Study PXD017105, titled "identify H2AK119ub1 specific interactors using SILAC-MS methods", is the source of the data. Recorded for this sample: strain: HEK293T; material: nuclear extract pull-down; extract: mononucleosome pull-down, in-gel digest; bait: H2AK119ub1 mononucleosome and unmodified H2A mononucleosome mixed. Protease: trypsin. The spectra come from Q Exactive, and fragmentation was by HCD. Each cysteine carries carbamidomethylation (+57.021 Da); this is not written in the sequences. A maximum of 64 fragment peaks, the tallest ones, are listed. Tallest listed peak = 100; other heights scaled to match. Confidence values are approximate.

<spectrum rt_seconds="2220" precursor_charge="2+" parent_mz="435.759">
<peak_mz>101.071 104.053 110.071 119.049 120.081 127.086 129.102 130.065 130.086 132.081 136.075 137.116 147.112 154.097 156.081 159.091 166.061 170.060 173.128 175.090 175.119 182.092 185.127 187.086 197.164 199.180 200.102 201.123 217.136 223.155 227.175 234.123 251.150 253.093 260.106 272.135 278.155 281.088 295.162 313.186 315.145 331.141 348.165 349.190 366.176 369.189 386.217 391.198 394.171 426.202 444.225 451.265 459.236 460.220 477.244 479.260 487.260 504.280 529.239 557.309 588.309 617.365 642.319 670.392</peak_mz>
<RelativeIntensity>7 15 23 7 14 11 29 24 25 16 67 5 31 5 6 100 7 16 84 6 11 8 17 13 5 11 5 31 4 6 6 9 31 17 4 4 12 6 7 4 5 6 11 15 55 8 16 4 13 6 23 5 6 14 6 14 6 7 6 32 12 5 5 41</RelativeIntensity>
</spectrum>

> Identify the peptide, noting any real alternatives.
SLLLMQR[Label:13C(6)15N(4)] [firm]

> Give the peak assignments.
173.128 = a2, 670.392 = y5, 557.309 = y4, 201.123 = b2, 444.225 = y3, 185.127 = y1, 104.053 = imm M, 101.071 = imm Q, 313.186 = y2

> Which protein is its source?
Actin filament-associated protein 1-like 2 (AFAP1L2, Q8N4X5), residues 475 to 481 (shared; other genes: 1).

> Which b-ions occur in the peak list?
b2.

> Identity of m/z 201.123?
That's b2 at m/z 201.123, in other words the first 2 residues (SL), charge 1+.